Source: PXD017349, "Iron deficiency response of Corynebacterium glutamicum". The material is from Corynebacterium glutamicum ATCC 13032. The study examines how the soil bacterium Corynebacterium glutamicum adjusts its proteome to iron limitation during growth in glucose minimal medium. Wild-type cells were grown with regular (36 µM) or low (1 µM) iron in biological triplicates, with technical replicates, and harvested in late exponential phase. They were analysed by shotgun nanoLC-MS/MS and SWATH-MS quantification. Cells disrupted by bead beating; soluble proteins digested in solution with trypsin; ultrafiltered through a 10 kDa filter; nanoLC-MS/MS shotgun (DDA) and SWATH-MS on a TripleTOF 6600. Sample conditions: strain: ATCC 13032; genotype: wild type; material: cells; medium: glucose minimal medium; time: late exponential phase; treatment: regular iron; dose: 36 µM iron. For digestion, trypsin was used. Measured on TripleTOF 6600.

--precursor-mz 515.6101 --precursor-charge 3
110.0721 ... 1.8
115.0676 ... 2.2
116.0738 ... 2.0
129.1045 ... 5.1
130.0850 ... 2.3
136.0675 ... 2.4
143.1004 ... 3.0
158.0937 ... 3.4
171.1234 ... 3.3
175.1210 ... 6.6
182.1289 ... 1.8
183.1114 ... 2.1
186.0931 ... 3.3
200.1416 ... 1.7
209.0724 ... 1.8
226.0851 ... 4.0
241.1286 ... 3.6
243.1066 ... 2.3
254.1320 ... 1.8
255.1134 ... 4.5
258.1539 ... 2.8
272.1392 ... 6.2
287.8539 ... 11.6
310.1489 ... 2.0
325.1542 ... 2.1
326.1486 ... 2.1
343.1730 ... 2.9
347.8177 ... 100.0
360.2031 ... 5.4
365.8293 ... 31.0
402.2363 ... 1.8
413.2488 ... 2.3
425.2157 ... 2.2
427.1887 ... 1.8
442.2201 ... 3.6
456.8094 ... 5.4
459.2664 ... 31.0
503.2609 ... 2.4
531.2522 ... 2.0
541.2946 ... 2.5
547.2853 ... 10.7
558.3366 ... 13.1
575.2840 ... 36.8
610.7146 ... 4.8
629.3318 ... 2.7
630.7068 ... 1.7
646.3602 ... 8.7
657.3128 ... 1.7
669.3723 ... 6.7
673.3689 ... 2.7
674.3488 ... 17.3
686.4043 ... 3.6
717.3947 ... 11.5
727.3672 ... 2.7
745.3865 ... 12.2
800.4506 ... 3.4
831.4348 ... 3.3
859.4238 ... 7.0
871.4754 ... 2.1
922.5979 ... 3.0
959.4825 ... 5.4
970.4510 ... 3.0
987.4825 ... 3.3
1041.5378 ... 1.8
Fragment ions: y1 175.1210, y3 360.2031, y4 459.2664, y5 558.3366, y6 686.4043, y7 800.4506, y8 871.4754, b2 258.1539, b5 575.2840, b6 674.3488, b7 745.3865, b8 859.4238, b9 987.4825, y1-NH3 158.0937, y2-NH3 272.1392, y3-NH3 343.1730, y6-NH3 669.3723, y10-H2O 2+ 541.2946, b2-NH3 241.1286, b6-NH3 657.3128, b7-H2O 727.3672, b9-NH3 970.4510, a5 547.2853, a7 717.3947, a8 831.4348
Shortlist:
1. TRSTEVANQVVANR - 99%
Chemical formula: C62H109N23O23; Theoretical neutral mass: 1543.8067 Da; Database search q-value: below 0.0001; Protein's organism: Corynebacterium glutamicum; Measured neutral mass: 1543.808 Da; Order taken from the database: T1-R2, S3-E5, A12-N13